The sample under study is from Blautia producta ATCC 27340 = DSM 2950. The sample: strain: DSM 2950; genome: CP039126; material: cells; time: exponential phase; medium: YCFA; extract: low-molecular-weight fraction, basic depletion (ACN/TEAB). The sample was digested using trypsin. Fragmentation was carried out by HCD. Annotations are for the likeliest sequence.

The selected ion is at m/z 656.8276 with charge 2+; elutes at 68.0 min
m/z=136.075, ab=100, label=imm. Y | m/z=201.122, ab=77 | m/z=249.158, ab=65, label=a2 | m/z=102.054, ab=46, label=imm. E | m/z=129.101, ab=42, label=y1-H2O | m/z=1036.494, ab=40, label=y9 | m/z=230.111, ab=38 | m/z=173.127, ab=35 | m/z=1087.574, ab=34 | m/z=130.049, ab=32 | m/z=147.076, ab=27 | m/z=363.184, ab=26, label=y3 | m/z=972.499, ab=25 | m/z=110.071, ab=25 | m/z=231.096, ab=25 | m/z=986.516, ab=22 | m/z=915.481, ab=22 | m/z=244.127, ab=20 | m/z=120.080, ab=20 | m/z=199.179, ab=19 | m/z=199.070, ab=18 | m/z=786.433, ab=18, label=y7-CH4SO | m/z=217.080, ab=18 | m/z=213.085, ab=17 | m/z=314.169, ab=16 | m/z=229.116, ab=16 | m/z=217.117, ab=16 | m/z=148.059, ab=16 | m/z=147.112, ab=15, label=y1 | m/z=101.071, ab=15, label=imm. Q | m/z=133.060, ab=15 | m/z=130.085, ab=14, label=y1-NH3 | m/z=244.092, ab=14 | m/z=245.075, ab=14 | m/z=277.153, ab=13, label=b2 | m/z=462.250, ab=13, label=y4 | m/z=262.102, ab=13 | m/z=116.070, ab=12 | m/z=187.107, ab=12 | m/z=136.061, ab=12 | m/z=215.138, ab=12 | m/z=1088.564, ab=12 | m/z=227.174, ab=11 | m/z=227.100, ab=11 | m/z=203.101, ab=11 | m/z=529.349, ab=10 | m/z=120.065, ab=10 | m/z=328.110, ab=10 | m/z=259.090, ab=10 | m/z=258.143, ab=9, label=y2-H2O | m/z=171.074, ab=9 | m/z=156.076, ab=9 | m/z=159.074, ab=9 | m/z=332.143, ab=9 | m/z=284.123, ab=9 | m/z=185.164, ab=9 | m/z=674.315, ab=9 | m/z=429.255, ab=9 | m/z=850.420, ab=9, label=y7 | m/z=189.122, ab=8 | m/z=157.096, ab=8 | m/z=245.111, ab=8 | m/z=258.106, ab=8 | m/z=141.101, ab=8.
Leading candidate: YLDAM(ox)QIVSEK
Certainty: 99%
PTMs: oxidation on M5; Formula: C57H93N13O20S; Calculated mass: 1311.6381 Da; From protein: DUF6673 domain-containing protein (GXM18_27475, A0ABX6JF96); Species: Blautia producta; Order taken from the database: Y1-L2, D3-A4, M5-I7, S9-E10